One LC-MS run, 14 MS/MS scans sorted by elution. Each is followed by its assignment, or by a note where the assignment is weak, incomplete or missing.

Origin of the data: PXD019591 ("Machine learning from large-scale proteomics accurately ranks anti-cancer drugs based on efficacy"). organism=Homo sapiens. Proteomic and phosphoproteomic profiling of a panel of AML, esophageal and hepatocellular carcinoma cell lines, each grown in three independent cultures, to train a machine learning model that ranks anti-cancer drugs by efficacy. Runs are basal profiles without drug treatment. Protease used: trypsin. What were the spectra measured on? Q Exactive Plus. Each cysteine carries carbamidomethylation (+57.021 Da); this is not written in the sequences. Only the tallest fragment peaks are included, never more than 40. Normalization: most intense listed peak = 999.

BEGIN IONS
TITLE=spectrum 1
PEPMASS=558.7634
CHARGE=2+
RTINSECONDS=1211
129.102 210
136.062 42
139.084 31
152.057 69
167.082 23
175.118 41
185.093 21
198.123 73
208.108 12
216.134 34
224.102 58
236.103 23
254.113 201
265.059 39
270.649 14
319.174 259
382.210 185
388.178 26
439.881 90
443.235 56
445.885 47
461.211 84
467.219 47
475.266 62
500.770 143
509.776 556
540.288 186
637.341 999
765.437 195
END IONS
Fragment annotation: 175.12 [y1 +R], 443.24 [y4 +GPN], 540.29 [y5 +P], 270.65 [y5++], 637.34 [y6 +P], 319.17 [y6++], 765.44 [y7 +K], 475.27 [y9++ +PS], 265.06 [b2 +S[Phospho]P], 167.08 [b2-H3PO4], 254.11 [b3-H3PO4], 382.21 [b4-H3PO4], 509.78 [p-H3PO4++], 185.09 [int(PS)], 198.12 [int(SK-H2O)], 216.13 [int(SK)]
Match: S[Phospho]PSKPPGPNR 0.98
Mass error: -0.2 ppm; Intensity explained: 77%

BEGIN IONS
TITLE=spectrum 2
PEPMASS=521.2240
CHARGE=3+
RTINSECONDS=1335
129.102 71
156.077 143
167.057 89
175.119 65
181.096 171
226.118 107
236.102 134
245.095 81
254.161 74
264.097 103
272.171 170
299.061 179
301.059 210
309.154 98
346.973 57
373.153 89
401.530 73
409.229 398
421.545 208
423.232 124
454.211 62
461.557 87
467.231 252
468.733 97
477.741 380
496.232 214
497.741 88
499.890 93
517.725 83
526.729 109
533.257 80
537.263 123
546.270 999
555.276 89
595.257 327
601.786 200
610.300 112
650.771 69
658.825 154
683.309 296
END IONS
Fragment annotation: 156.08 [y1 +H], 409.23 [y3 +PR], 595.26 [y10++], 245.10 [b2 +M[Oxidation]P], 373.15 [b3 +Q], 497.74 [y9-H3PO4++], 546.27 [y10-H3PO4++], 610.30 [y11-H3PO4++], 650.77 [y11-NH3++], 658.83 [y12-H3PO4++], 181.10 [b2-CH4SO], 309.15 [b3-CH4SO], 499.89 [p-CH4SO+++]
Match: M[Oxidation]PQPSSGRES[Phospho]PRH 0.90 or M[Oxidation]PQPS[Phospho]SGRESPRH 0.05
Too few site-determining ions to place the modification firmly.
Mass error: -0.2 ppm; Intensity explained: 43%

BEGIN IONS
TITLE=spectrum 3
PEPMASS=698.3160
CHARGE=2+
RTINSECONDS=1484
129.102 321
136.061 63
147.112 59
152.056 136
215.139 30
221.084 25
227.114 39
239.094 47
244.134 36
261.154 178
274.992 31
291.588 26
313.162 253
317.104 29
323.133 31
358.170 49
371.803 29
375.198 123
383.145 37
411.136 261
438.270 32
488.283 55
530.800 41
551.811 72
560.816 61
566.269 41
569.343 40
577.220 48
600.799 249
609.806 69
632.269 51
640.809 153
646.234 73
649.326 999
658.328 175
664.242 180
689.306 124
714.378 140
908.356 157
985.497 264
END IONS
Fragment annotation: 147.11 [y1 +K], 261.15 [y2 +N], 375.20 [y3 +N], 488.28 [y4 +L], 714.38 [y6 +PE], 985.50 [y9 +PSS], 411.14 [b3 +SRS[Phospho]], 908.36 [b8], 129.10 [y1-H2O], 244.13 [y2-NH3], 358.17 [y3-NH3], 227.11 [b2-NH3], 313.16 [b3-H3PO4], 577.22 [b5-H2O], 664.24 [b6-H2O], 383.15 [a3], 649.33 [p-H3PO4++], 689.31 [p-H2O++]
Match: SRS[Phospho]PSSPELNNK 0.95
Mass error: -1.2 ppm; Intensity explained: 69%

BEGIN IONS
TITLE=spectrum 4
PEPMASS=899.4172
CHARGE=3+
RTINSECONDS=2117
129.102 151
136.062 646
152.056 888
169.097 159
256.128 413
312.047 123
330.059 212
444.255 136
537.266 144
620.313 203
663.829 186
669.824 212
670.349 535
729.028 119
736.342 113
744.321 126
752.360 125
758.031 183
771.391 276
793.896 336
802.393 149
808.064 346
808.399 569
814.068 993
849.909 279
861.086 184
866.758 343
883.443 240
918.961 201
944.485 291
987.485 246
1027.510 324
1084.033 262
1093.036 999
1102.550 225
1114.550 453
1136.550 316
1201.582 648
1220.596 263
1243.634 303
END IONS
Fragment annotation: 256.13 [b3 +SAP], 1102.55 [b12], 444.26 [y4-H3PO4], 670.35 [y6-H3PO4], 771.39 [y7-H3PO4], 1027.51 [y10-H3PO4], 1114.55 [y11-H3PO4], 1201.58 [y12-H3PO4], 669.82 [y13-H3PO4++], 883.44 [y18-H3PO4++], 918.96 [y19-H3PO4++], 987.49 [y20-H3PO4++], 1093.04 [y22-H3PO4++], 1136.55 [y23-H3PO4++], 1220.60 [y25-H3PO4++], 866.76 [p-H3PO4+++], 169.10 [int(AP)]
Match: SAPASPNHAGVLSAHSSGAQTPESLS[Phospho]R 0.55 or SAPASPNHAGVLSAHSSGAQTPES[Phospho]LSR 0.45
Too few site-determining ions to place the modification firmly.

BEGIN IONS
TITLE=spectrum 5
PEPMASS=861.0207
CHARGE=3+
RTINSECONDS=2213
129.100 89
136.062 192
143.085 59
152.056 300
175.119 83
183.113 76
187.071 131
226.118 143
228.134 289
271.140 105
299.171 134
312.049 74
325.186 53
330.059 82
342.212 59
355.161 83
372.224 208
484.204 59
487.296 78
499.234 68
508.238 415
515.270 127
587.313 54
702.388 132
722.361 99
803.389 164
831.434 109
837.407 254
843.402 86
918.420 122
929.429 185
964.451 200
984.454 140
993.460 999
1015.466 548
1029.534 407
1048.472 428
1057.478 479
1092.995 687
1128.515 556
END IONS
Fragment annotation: 372.22 [y3 +PQK], 587.31 [y5 +NT], 803.39 [y7 +SE], 918.42 [y8 +D], 1015.47 [y9 +P], 508.24 [y9++], 228.13 [y4-H2O++], 499.23 [y9-H2O++], 183.11 [b2-H3PO4], 355.16 [int(PQE)], 484.20 [int(PQEE)]
Match: VT[Phospho]PQEEADSDVGEEPDSENTPQK 0.70 or VTPQEEADS[Phospho]DVGEEPDSENTPQK 0.20
Too few site-determining ions to place the modification firmly.

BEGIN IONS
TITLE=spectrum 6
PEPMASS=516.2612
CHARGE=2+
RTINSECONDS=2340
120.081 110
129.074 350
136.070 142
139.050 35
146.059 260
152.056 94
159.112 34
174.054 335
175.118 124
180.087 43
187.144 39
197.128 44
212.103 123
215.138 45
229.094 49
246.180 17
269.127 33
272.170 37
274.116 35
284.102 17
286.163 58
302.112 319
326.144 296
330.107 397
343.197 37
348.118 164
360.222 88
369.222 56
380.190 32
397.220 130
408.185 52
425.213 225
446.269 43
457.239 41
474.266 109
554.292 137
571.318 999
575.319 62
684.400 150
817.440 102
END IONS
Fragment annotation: no assignments
Match: not identified

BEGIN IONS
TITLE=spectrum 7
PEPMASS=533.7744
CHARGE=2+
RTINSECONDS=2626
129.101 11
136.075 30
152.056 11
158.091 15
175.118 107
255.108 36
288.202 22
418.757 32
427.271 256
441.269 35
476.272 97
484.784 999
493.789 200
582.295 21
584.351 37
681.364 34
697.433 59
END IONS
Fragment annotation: 175.12 [y1 +R], 288.20 [y2 +L], 582.30 [y4 +IT[Phospho]], 681.36 [y5 +V], 158.09 [y1-NH3], 484.78 [p-H3PO4++]
Match: NRDVIT[Phospho]LR 0.70 or other 0.30

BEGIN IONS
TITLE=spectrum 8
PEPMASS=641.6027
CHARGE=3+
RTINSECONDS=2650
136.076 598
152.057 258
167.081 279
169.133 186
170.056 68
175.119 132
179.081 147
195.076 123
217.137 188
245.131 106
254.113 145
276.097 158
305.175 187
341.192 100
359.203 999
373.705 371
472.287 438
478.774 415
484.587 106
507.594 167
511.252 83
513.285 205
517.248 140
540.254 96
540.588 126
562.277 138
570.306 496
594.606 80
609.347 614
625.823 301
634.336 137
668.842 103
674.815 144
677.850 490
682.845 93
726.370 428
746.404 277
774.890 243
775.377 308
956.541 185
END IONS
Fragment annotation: no assignments
Match: unknown

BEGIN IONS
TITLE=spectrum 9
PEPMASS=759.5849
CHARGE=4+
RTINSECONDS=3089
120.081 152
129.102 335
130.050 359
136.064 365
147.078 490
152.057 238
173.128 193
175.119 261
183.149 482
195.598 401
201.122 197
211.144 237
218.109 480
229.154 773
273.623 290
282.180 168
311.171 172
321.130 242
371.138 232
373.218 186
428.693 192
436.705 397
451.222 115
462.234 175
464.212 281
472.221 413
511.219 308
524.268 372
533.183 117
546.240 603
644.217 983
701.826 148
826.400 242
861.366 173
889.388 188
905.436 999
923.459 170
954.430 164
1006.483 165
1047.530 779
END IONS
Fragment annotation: no assignments
Match: no peptide assigned

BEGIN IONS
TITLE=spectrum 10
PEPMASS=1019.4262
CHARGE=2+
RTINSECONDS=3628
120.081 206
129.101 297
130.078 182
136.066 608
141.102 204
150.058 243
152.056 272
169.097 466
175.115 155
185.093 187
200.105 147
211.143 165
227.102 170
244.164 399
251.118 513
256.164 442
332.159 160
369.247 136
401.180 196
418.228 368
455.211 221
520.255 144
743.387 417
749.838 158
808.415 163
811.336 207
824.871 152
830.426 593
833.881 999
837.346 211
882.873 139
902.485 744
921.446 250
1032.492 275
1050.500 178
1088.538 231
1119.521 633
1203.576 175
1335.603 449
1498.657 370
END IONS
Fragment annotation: 244.16 [y2 +PK], 418.23 [y4 +SS], 743.39 [y7 +PLD], 830.43 [y8 +S], 1032.49 [y10 +SD], 1119.52 [y11 +S], 882.87 [y16++], 129.10 [y1-H2O], 1335.60 [y13-H3PO4], 1498.66 [y14-H3PO4], 749.84 [y14-H3PO4++], 833.88 [y16-H3PO4++], 141.10 [int(PA-CO)], 169.10 [int(PA)], 185.09 [int(SP)], 211.14 [int(PL)], 332.16 [int(PAY)], 120.08 [imm(F)]
Match: WSPAYS[Phospho]FSSDSPLDSSPK 0.98
Mass error: -1.3 ppm; Intensity explained: 53%

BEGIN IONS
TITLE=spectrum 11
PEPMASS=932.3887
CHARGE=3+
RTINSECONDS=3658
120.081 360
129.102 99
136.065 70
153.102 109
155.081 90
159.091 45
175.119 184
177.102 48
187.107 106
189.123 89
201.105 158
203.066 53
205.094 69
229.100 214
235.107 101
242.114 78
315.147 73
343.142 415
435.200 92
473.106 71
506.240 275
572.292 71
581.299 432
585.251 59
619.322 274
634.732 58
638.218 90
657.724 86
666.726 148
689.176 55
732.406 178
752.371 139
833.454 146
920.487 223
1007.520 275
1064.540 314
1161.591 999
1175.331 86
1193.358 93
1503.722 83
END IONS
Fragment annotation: 175.12 [y1 +R], 435.20 [y3 +ME], 506.24 [y4 +A], 619.32 [y5 +L], 732.41 [y6 +L], 833.45 [y7 +T], 920.49 [y8 +S], 1007.52 [y9 +S], 1064.54 [y10 +G], 1161.59 [y11 +P], 581.30 [y11++], 1503.72 [y14 +PMN], 752.37 [y14++], 203.07 [b2 +SD], 1193.36 [b10], 572.29 [y11-H2O++], 155.08 [int(PG)], 201.11 [int(PM-CO)], 229.10 [int(PM)], 242.11 [int(PGS)], 343.14 [int(PMN)]
Match: SDS[Phospho]TNSEDNYVPMNPGSSTLLAMER 0.35 or SDSTNS[Phospho]EDNYVPMNPGSSTLLAMER 0.25 or SDSTNSEDNY[Phospho]VPMNPGSSTLLAMER 0.20 or SDST[Phospho]NSEDNYVPMNPGSSTLLAMER 0.15
Too few site-determining ions to place the modification firmly.

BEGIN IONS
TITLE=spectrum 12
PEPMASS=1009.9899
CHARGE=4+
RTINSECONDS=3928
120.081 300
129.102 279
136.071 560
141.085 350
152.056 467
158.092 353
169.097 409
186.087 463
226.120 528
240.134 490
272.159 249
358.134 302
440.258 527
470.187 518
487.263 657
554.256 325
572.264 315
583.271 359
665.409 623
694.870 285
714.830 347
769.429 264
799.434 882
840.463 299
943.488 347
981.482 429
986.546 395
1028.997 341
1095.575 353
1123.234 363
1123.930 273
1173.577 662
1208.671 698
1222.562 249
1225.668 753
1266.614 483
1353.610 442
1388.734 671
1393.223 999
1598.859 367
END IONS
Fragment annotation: 440.26 [y4], 665.41 [y6 +PK], 986.55 [y9 +SSF], 1266.61 [y11 +S[Phospho]L], 1222.56 [y21++], 186.09 [b2 +NA], 358.13 [b4 +GD], 572.26 [b6 +TL], 1225.67 [y12-H3PO4], 1388.73 [y13-H3PO4], 694.87 [y13-H3PO4++], 1598.86 [y15-H3PO4], 1173.58 [y21-H3PO4++], 1393.22 [y25-H3PO4++], 554.26 [b6-H2O], 158.09 [a2], 169.10 [int(PA)], 470.19 [int(PQED)], 583.27 [int(PQEDL)], 120.08 [imm(F)]
Match: NAGDTLPQEDLPLTKPEMFENPLYGS[Phospho]LSSFPKPAPR 0.80 or NAGDTLPQEDLPLTKPEMFENPLYGSLS[Phospho]SFPKPAPR 0.05 or other 0.15
Too few site-determining ions to place the modification firmly.

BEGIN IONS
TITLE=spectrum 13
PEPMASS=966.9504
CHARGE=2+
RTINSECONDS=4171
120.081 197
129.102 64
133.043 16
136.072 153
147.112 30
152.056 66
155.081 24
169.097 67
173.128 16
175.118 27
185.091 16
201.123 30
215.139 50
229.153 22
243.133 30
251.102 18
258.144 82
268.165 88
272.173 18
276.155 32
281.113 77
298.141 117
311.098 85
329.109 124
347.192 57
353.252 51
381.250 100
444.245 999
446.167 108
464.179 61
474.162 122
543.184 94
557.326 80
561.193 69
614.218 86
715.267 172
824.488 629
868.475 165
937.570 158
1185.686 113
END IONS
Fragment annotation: 147.11 [y1 +K], 276.16 [y2 +E], 347.19 [y3 +A], 444.25 [y4 +P], 557.33 [y5 +I], 824.49 [y8 +PGL], 937.57 [y9 +L], 1185.69 [y11 +TF], 129.10 [y1-H2O], 258.14 [y2-H2O], 329.11 [b4-H3PO4], 155.08 [int(PG)], 169.10 [int(PA)], 251.10 [int(YS)], 268.17 [int(LPG)], 298.14 [int(PAE)], 381.25 [int(LPGL)], 120.08 [imm(F)]
Match: S[Phospho]SGDYSATFLPGLIPAEK 0.35 or SSGDYS[Phospho]ATFLPGLIPAEK 0.25 or SS[Phospho]GDYSATFLPGLIPAEK 0.20 or SSGDY[Phospho]SATFLPGLIPAEK 0.15
Too few site-determining ions to place the modification firmly.

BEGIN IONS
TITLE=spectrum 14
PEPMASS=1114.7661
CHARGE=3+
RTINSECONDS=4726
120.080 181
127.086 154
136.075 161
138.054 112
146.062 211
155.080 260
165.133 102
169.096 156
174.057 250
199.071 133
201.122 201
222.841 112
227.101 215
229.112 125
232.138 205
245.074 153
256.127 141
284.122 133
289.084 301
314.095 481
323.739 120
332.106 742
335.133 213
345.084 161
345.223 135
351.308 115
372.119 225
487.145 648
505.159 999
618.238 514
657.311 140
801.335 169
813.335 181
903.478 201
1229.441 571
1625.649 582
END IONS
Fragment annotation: no assignments
Match: unassigned